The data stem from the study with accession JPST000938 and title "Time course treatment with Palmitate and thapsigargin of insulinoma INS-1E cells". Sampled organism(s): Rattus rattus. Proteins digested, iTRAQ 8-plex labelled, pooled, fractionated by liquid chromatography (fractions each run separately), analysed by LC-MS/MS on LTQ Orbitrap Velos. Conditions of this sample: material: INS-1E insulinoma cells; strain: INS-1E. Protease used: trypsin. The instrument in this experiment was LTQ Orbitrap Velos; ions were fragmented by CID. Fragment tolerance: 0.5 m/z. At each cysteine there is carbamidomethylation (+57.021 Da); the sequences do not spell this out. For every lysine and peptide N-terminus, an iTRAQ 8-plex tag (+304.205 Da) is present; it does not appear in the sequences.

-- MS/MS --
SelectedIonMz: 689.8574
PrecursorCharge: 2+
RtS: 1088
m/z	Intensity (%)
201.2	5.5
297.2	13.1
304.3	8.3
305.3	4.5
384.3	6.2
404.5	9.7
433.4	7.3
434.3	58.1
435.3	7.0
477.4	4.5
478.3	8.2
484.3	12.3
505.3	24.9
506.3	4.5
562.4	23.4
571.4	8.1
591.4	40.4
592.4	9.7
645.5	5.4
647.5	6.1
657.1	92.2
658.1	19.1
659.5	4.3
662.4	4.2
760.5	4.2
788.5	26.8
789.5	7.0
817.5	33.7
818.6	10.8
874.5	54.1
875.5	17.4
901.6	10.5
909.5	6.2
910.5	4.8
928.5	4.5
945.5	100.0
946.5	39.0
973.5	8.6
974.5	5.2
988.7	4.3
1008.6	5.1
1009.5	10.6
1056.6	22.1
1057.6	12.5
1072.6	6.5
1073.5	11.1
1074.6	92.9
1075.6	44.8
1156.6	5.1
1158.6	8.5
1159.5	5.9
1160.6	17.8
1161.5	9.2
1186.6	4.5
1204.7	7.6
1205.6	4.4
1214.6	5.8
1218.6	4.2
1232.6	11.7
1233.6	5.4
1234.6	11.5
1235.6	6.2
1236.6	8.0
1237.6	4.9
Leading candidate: EAGPELSSER - secure
Modifications: only the fixed ones
Elemental formula: C50[13C]7H95N16[15N]O22
Precursor error: -2.9 ppm
Bond coverage: 9 of 9
Measured neutral mass: 1377.700 Da
Order taken from the database: none
Ion assignments:
y9	945.5
b1	434.3
y8	874.5
y5	591.4
y9 13C	946.5
y7	817.5
b5	788.5
b2	505.3
b3	562.4
y8 13C	875.5
y7 13C	818.6
b6	901.6
y5 13C	592.4
y2	304.3
y4	478.3
b9	1204.7
b5 13C	789.5
b1 13C	435.3
y9-17	928.5
b9-18	1186.6
a2	477.4
b2 13C	506.3
b9 13C	1205.6
b4	659.5
b7	988.7
a5	760.5